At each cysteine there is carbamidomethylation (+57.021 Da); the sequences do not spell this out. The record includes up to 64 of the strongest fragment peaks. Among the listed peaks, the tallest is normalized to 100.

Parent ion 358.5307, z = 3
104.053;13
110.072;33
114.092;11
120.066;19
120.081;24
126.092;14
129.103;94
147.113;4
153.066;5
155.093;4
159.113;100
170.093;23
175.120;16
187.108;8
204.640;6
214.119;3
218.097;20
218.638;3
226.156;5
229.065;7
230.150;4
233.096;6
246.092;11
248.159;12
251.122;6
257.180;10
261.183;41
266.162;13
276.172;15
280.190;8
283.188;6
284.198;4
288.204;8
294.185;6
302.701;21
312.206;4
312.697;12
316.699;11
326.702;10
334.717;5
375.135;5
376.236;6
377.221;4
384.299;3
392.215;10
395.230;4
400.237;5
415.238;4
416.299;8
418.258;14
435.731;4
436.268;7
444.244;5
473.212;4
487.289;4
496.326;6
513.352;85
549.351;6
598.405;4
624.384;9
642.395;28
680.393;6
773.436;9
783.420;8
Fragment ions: 175.120 (y1), 288.204 (y2), 416.299 (y3), 513.352 (y4), 257.180 (y4²⁺), 642.395 (y5), 773.436 (y6), 444.244 (y7²⁺), 187.108 (b2), 496.326 (y4-NH3), 624.384 (y5-H2O), 312.697 (y5-H2O²⁺), 435.731 (y7-NH3²⁺), 159.113 (a2), 375.135 (int(NME)), 104.053 (imm M)
Possible peptides:
#1 SVNMEPKLR, probability 99%
Modified residues: none
Formula: C45H80N14O14S
Calculated monoisotopic mass: 1072.5699 Da
Error: +0.3 ppm
Intensity explained: 37%
Backbone bonds with an ion: 7 of 8
Residues whose order the peaks leave open: S1-V2

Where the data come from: The protease here was trypsin. The technique used to fragment the peptides was HCD.